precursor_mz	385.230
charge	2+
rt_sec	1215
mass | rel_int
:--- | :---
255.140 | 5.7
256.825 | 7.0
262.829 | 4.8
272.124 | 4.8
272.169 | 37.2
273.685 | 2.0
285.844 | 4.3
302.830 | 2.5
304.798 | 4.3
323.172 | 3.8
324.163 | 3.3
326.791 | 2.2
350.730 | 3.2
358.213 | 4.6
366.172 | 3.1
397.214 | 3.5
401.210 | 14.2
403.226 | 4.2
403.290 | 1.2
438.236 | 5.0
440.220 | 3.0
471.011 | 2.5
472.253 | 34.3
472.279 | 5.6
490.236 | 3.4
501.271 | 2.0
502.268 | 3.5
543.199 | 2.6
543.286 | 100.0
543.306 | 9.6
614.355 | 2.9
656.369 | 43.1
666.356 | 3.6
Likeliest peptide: LLAAEPR
Estimated probability: 0.99
Not ruled out: n/a
Bond coverage: 5 of 6 | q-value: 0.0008 | Stretches of unproven order: P6-R7
Peak labels:
272.169  y_2
401.210  y_3
472.253  y_4
543.286  y_5
656.369  y_6
255.140  y_2-NH3
272.124  internal AAE

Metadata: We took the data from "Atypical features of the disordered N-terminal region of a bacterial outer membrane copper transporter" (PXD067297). Derived from Caulobacter vibrioides NA1000. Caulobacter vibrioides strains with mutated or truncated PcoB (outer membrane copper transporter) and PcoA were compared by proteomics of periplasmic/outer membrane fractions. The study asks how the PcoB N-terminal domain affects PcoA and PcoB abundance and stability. Conditions of this sample: strain: NA1000; medium: PYE. The peptides result from digestion with trypsin. Note that the instrument was timsTOF Pro.